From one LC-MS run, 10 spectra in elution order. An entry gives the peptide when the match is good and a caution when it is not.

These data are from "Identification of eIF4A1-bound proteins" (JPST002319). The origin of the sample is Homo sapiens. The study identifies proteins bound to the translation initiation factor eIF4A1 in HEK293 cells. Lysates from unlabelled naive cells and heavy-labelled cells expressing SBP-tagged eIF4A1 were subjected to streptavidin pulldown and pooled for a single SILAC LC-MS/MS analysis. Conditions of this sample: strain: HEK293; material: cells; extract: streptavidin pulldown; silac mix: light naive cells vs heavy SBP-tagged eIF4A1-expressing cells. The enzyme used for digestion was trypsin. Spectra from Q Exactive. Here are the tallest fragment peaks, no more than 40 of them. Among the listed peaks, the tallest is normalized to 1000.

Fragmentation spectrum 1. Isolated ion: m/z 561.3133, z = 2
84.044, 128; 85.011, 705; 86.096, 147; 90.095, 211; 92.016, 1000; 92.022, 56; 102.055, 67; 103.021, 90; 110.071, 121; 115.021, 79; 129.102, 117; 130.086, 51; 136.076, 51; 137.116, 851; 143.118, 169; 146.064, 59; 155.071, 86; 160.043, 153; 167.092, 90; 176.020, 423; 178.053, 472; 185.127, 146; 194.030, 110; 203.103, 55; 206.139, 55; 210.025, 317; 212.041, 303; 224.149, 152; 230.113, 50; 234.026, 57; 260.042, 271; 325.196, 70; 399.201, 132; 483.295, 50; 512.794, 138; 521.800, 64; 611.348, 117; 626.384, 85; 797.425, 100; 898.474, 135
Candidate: SK[Label:13C(6)15N(2)]TWQANLR[Label:13C(6)15N(4)] (highly likely)
Matched intensity: 15%
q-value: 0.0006
Taxon: Homo sapiens
Marked peaks:
224.15,b2
86.10,immonium L/I
185.13,y1
898.47,y7
84.04,immonium Q-NH3
611.35,y5
797.43,y6
325.20,b3
206.14,b2-H2O
483.30,y4

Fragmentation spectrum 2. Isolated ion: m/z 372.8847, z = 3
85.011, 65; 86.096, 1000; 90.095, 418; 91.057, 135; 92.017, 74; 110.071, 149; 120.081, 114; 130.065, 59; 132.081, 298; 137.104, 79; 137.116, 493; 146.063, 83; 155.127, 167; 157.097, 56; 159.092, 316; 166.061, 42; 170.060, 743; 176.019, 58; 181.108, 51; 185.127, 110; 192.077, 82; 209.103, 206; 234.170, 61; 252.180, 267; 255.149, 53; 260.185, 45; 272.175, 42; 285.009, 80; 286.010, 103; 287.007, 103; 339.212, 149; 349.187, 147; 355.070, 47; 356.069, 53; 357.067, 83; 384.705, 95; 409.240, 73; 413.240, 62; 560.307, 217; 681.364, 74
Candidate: WIK[Label:13C(6)15N(2)]DNISPK[Label:13C(6)15N(2)] (highly likely)
Matched intensity: 40%
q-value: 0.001
Taxon: Homo sapiens
Marked peaks:
86.10,immonium L/I
137.12,y1-H2O
159.09,immonium W
252.18,y2
155.13,y1
339.21,y3
681.36,y6
409.24,y7 2+
234.17,y2-H2O
272.18,a2

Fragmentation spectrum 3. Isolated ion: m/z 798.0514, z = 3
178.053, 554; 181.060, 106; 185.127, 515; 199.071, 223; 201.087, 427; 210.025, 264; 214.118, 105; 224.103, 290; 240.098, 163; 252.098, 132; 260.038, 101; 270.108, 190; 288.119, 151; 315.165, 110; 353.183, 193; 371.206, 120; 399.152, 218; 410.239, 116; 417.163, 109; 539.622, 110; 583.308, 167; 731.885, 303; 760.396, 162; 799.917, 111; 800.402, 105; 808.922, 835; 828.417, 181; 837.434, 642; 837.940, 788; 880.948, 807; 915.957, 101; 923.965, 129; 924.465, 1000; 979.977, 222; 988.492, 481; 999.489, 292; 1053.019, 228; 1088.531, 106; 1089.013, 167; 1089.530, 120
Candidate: ESAEQSSGPGPSLR[Label:13C(6)15N(4)]PQNSTTWR[Label:13C(6)15N(4)] (almost certain)
Matched intensity: 75%
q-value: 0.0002
Taxon: Homo sapiens
Marked peaks:
924.47,y17 2+
808.92,y14 2+
880.95,y16 2+
837.94,y15 2+ iso1
837.43,y15 2+
185.13,y1
988.49,y18 2+
201.09,int(AE)
731.89,y12 2+
999.49,y8
1053.02,y19 2+
199.07,b2-H2O
979.98,y18-NH3 2+
399.15,b4-H2O
270.11,b3-H2O
583.31,y9 2+
760.40,y13 2+
288.12,b3
371.21,y2
799.92,y14-H2O 2+
417.16,b4
1088.53,y20 2+
800.40,y14-NH3 2+
915.96,y17-NH3 2+

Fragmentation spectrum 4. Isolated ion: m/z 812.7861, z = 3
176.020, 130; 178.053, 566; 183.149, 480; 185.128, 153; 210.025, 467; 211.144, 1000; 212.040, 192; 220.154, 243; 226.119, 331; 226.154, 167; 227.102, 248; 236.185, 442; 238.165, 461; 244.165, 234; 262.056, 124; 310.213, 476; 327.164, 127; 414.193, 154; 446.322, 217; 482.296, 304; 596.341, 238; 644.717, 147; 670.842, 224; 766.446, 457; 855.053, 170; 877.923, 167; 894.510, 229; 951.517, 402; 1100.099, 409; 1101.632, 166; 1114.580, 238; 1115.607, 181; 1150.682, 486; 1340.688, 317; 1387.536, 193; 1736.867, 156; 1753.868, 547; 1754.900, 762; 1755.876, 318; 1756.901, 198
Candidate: TK[Label:13C(6)15N(2)]PIVK[Label:13C(6)15N(2)]PQTSPEYGQGINPISR[Label:13C(6)15N(4)] (highly likely)
Matched intensity: 39%
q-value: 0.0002
Taxon: Homo sapiens
Marked peaks:
1753.87,y16
310.21,int(PIV)
238.17,b2
766.45,y7
1100.10,y20 2+
951.52,y9
1340.69,y12
482.30,y4
220.15,b2-H2O
596.34,y5
1114.58,y10
894.51,y8
670.84,y12 2+
446.32,int(K[Label:13C(6)15N(2)]PIV)
185.13,y1

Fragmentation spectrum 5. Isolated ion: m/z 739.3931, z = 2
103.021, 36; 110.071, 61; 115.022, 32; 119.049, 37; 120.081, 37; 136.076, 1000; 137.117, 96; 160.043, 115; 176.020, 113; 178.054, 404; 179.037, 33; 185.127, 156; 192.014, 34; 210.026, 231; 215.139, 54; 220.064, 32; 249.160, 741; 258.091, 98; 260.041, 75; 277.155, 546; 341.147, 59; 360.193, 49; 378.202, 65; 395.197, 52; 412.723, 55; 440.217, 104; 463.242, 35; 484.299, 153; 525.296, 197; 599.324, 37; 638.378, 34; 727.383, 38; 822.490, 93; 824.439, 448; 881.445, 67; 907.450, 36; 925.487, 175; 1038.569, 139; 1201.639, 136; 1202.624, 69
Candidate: YLYLTPQDYK[Label:13C(6)15N(2)]R[Label:13C(6)15N(4)] (almost certain)
Matched intensity: 67%
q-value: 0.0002
Taxon: Homo sapiens
Marked peaks:
136.08,immonium Y
249.16,a2
277.16,b2
824.44,y6
925.49,y7
185.13,y1
484.30,y3
1038.57,y8
1201.64,y9
440.22,b3
378.20,int(YLT)
341.15,int(PQD)
412.72,y6 2+
215.14,int(LT)
360.19,int(YLT-H2O)
727.38,y5
599.32,y4
463.24,y7 2+

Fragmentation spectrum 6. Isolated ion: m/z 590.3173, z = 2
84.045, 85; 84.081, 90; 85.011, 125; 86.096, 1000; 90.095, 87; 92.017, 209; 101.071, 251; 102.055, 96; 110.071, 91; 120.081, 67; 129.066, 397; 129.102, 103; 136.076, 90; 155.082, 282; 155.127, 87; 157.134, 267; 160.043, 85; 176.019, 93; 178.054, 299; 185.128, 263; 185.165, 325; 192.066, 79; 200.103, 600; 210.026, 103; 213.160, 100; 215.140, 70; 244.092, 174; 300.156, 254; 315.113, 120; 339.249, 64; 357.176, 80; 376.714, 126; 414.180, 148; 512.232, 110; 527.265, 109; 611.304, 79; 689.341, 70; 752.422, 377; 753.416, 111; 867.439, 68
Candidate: VLQDLVPDDR[Label:13C(6)15N(4)] (about even)
Marked peaks:
86.10,immonium L/I
185.17,a2
185.13,y1
300.16,y2
101.07,immonium Q
512.23,y4
213.16,b2
84.05,immonium Q-NH3
357.18,int(LQD)
611.30,y5

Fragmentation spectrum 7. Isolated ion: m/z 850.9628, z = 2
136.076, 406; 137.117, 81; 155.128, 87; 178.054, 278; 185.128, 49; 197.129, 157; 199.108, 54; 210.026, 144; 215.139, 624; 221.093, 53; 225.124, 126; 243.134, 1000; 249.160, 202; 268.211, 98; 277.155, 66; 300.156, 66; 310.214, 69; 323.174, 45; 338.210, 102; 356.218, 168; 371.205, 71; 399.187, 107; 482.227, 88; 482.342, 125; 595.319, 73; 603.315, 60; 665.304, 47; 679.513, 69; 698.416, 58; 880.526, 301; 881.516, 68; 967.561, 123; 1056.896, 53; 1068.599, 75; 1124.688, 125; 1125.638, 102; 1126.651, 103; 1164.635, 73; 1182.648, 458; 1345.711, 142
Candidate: ELLYGGTSPTAETILK[Label:13C(6)15N(2)] (almost certain)
Matched intensity: 75%
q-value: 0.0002
Taxon: Homo sapiens
Marked peaks:
243.13,b2
215.14,a2
1182.65,y12
136.08,immonium Y
880.53,y8
249.16,int(LY-CO)
356.22,b3
1345.71,y13
225.12,b2-H2O
482.34,y4
967.56,y9
399.19,int(PTAE)
1126.65,y11 iso1
1125.64,y11
338.21,b3-H2O
268.21,y2
155.13,y1
137.12,y1-H2O
1068.60,y10
1164.64,y12-H2O
277.16,int(LY)
199.11,int(PT)
221.09,int(YG)

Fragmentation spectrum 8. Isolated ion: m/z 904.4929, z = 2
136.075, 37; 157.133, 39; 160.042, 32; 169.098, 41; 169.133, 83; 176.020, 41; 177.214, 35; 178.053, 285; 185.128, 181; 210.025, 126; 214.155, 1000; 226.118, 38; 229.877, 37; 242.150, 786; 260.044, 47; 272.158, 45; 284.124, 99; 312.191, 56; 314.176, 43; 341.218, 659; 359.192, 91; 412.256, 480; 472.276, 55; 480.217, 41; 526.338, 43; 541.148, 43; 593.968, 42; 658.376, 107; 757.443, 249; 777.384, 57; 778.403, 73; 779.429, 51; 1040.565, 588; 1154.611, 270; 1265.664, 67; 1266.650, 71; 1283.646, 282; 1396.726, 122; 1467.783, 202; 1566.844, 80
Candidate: unidentified

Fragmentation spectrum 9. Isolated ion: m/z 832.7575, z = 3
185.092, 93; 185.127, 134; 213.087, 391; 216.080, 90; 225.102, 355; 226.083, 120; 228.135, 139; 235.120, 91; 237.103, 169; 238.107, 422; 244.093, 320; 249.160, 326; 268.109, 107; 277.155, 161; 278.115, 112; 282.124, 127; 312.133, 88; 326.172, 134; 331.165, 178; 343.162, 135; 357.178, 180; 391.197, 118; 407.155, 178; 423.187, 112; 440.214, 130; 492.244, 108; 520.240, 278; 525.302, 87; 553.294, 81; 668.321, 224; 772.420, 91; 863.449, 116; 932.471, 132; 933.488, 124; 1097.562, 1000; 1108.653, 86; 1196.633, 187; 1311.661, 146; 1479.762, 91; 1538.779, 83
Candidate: IYNEIPDINLDVPHSYSVLER[Label:13C(6)15N(4)] (almost certain)
Matched intensity: 52%
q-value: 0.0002
Taxon: Homo sapiens
Marked peaks:
1097.56,y9
249.16,a2
520.24,b4
668.32,int(PDINLD)
1196.63,y10
357.18,int(NEI)
407.16,int(YNE)
277.16,b2
1311.66,y11
343.16,int(DIN)
185.13,y1
326.17,int(IPD)
932.47,y16 2+
440.21,int(PDIN)
391.20,b3
863.45,y7
492.24,y8-NH3 2+
1538.78,y13

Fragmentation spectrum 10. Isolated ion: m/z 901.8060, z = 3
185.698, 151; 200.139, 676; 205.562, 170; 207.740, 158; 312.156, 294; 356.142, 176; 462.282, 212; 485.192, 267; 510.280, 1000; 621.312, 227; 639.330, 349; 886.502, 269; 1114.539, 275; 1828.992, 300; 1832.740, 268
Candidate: QVPVDVVEMK[Label:13C(6)15N(2)]ETIIAFAWEPNGSK[Label:13C(6)15N(2)] (about even)
Marked peaks:
510.28,y5
200.14,a2
639.33,y6
312.16,int(PVD)
1114.54,y10
621.31,b6-NH3